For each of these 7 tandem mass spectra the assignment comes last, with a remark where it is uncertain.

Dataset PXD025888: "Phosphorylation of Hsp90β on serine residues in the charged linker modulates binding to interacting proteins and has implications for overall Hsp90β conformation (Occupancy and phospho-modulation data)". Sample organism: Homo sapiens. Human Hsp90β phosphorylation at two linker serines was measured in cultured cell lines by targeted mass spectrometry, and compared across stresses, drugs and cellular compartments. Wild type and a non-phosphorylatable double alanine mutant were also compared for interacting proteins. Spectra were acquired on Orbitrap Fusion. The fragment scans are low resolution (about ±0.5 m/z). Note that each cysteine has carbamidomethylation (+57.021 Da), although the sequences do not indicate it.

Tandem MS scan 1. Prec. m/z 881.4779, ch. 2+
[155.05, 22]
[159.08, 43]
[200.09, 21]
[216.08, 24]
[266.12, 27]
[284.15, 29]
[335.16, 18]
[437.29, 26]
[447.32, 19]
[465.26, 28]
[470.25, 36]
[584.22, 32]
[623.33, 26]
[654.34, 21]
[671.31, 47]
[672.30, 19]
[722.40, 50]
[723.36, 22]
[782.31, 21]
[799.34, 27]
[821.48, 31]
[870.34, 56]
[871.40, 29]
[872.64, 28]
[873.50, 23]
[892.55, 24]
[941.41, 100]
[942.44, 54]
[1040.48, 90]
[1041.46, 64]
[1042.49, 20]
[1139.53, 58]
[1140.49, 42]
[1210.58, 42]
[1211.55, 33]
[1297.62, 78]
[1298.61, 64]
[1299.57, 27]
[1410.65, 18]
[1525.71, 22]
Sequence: K(+8)TNLSAVVAAQSNWEK(+8)
P(correct): 0.99
Cleavages seen: 13 of 15
Measured neutral mass: 1760.941 Da
Peak annotations: 155.05: y(1); 159.08: immonium W; 266.12: y(2)-H2O; 284.15: y(2); 335.16: b(3)-NH3; 437.29: a(4); 447.32: b(4)-H2O; 465.26: b(4); 470.25: y(3); 584.22: y(4); 623.33: b(6); 654.34: y(5)-NH3; 671.31: y(5); 672.30: y(5) iso1; 722.40: b(7); 723.36: b(7) iso1; 782.31: y(6)-NH3; 799.34: y(6); 821.48: b(8); 870.34: y(7); 871.40: y(7) iso1; 892.55: b(9); 941.41: y(8); 942.44: y(8) iso1; 1040.48: y(9); 1041.46: y(9) iso1; 1139.53: y(10); 1140.49: y(10) iso1; 1210.58: y(11); 1211.55: y(11) iso1; 1297.62: y(12); 1298.61: y(12) iso1; 1410.65: y(13)

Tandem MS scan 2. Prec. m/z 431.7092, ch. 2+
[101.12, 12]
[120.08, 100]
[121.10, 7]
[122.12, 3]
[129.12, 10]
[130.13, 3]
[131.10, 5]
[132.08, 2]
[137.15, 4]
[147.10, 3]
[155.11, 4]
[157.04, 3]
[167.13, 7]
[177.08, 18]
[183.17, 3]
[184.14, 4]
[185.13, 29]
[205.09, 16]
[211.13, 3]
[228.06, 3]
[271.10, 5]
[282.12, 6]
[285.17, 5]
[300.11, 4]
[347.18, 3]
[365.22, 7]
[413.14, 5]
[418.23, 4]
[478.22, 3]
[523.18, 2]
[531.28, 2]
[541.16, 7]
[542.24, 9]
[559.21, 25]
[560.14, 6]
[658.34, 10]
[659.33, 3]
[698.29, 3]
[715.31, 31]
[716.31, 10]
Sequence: FGVQMDR(+10)
P(correct): 0.99
Cleavages seen: 5 of 6
Measured neutral mass: 861.404 Da
Peak annotations: 167.13: y(1)-H2O; 177.08: a(2); 185.13: y(1); 205.09: b(2); 282.12: y(2)-H2O; 300.11: y(2); 413.14: y(3)-H2O; 541.16: y(4)-H2O; 542.24: y(4)-NH3; 559.21: y(4); 560.14: y(4) iso1; 658.34: y(5); 659.33: y(5) iso1; 698.29: y(6)-NH3; 715.31: y(6); 716.31: y(6) iso1

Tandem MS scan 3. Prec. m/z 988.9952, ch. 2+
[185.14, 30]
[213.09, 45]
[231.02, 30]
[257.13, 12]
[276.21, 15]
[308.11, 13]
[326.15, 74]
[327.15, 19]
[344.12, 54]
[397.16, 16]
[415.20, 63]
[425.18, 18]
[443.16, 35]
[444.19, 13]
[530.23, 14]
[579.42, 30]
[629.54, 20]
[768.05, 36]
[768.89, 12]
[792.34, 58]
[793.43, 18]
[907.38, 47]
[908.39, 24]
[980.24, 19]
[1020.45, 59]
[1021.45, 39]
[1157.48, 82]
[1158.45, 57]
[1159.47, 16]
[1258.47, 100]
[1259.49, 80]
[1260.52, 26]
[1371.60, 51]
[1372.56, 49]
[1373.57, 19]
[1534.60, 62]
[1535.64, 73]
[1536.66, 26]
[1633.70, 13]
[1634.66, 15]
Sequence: ETLVYLTHLDYVDTER(+10)
P(correct): 0.99
Cleavages seen: 12 of 15
Measured neutral mass: 1975.976 Da
Peak annotations: 185.14: y(1); 213.09: b(2)-H2O; 231.02: b(2); 326.15: b(3)-H2O; 344.12: b(3); 397.16: y(3)-H2O; 415.20: y(3); 425.18: b(4)-H2O; 443.16: b(4); 444.19: b(4) iso1; 530.23: y(4); 579.42: y(9)^2; 768.05: y(12)^2; 792.34: y(6); 793.43: y(6) iso1; 907.38: y(7); 908.39: y(7) iso1; 980.24: parent-H2O^2; 1020.45: y(8); 1021.45: y(8) iso1; 1157.48: y(9); 1158.45: y(9) iso1; 1258.47: y(10); 1259.49: y(10) iso1; 1371.60: y(11); 1372.56: y(11) iso1; 1534.60: y(12); 1535.64: y(12) iso1; 1633.70: y(13); 1634.66: y(13) iso1

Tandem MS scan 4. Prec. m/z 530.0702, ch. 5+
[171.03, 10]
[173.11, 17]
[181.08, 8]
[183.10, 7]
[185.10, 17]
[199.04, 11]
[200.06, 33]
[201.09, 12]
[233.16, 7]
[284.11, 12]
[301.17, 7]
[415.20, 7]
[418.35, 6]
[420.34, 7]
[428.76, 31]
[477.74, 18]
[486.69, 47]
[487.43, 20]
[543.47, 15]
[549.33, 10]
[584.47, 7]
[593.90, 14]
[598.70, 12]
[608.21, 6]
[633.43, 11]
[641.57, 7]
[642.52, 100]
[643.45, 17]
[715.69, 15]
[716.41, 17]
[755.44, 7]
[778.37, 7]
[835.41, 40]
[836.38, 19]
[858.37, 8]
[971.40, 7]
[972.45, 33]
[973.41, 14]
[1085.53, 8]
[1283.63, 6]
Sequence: NLYHNLCTSLFPTIHGNDEVK(+8)R(+10)
P(correct): 0.99
Cleavages seen: 11 of 21
Measured neutral mass: 2645.315 Da
Peak annotations: 185.10: y(1); 200.06: a(2); 418.35: y(7)^2; 420.34: y(3); 428.76: y(11)^3; 477.74: y(12)^3 or y(8)-H2O^2; 486.69: y(8)^2; 543.47: y(9)^2 or b(9)-H2O^2; 549.33: y(4); 593.90: y(10)^2; 633.43: y(11)-H2O^2; 642.52: y(11)^2; 715.69: y(12)^2; 755.44: b(6); 778.37: y(6); 835.41: y(7); 836.38: y(7) iso1; 972.45: y(8); 973.41: y(8) iso1; 1085.53: y(9); 1283.63: y(11)

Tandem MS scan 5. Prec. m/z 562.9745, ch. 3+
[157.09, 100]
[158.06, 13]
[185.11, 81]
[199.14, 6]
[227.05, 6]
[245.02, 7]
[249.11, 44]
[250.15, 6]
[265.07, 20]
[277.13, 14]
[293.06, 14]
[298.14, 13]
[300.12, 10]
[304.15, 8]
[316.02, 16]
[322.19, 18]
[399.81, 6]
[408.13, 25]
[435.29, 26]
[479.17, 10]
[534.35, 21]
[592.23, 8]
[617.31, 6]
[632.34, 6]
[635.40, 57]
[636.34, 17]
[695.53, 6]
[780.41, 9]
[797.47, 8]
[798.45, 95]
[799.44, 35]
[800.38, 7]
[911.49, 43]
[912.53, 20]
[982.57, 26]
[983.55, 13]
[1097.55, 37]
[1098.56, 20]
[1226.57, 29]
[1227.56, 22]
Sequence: ALLYEDALYTVLHR(+10)
P(correct): 0.99
Cleavages seen: 10 of 13
Measured neutral mass: 1685.902 Da
Peak annotations: 157.09: a(2); 185.11: y(1) or b(2); 298.14: b(3); 304.15: y(2)-H2O; 322.19: y(2); 399.81: y(6)^2; 435.29: y(3); 534.35: y(4); 617.31: y(5)-H2O; 635.40: y(5); 636.34: y(5) iso1; 695.53: y(11)^2; 780.41: y(6)-H2O; 798.45: y(6); 799.44: y(6) iso1; 911.49: y(7); 912.53: y(7) iso1; 982.57: y(8); 983.55: y(8) iso1; 1097.55: y(9); 1098.56: y(9) iso1; 1226.57: y(10); 1227.56: y(10) iso1

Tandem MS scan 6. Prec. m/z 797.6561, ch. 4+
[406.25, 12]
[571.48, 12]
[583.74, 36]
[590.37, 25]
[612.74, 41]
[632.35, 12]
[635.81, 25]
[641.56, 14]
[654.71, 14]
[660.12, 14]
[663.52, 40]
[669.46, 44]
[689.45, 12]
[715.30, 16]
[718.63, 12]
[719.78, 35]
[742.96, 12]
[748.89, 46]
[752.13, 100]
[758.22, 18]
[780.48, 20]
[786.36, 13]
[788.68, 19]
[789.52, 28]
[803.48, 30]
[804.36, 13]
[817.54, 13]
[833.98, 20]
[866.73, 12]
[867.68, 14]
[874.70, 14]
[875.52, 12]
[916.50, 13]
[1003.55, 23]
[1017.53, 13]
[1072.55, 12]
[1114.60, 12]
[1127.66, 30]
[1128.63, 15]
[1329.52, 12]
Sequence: not identified
Measured neutral mass: 3186.595 Da

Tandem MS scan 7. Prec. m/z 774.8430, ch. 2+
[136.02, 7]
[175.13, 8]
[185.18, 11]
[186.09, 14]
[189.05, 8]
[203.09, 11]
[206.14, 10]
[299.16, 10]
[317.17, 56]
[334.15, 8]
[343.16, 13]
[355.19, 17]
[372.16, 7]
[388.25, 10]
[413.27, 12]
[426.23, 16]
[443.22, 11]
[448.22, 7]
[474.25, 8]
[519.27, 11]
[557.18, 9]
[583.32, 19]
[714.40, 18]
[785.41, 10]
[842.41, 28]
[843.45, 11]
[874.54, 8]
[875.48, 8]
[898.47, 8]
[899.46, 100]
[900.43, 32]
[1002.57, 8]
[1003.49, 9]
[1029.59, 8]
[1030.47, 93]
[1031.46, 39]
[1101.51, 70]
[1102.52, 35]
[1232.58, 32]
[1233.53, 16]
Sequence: MGQMAMGGAMGINNR(+10)
P(correct): 0.99
Cleavages seen: 11 of 14
Measured neutral mass: 1547.671 Da
Peak annotations: 185.18: y(1); 189.05: b(2); 299.16: y(2) or b(3)-H2O; 317.17: b(3); 413.27: y(3); 448.22: b(4); 519.27: b(5); 583.32: y(5); 714.40: y(6); 785.41: y(7); 842.41: y(8); 843.45: y(8) iso1; 899.46: y(9); 900.43: y(9) iso1; 1030.47: y(10); 1031.46: y(10) iso1; 1101.51: y(11); 1102.52: y(11) iso1; 1232.58: y(12)